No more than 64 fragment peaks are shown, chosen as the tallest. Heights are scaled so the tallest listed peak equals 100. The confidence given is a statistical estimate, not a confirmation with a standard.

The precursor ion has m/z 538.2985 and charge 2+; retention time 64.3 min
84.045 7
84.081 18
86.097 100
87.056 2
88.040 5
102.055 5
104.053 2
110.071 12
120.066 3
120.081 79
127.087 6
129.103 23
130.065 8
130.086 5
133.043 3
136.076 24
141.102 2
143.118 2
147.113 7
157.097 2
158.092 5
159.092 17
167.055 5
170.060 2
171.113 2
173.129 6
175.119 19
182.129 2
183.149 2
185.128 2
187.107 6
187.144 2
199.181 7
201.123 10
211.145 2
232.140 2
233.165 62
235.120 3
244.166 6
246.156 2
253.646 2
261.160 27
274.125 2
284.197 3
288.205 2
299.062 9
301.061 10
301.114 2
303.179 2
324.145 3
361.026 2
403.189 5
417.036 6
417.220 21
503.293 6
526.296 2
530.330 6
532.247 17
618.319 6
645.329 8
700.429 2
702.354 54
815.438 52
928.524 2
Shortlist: {"FLLGIDNAGR": "secure"}
Molecular formula: C48H78N14O14; Error: +0.2 ppm; Explained intensity: 64%; Protein's organism: Dreissena polymorpha; Precursor neutral mass: 1074.582 Da; Termini: one end was not made by the enzyme; Residues whose order the peaks leave open: none
Peak annotations:
ion	m/z
y1	175.119
y2	232.140
y3	303.179
y4	417.220
y5	532.247
y6	645.329
y7	702.354
y8	815.438
y9	928.524
b2	261.160
y1-NH3	158.092
a2	233.165
internal LG-CO	143.118
internal LG	171.113
internal LLG	284.197
internal DNA	301.114
imm L/I	86.097
imm N	87.056
imm D	88.040
imm F	120.081

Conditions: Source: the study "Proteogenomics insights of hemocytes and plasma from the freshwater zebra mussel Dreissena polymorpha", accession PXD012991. This sample is of Dreissena polymorpha origin. Protease used: trypsin. Spectrometer: Q Exactive.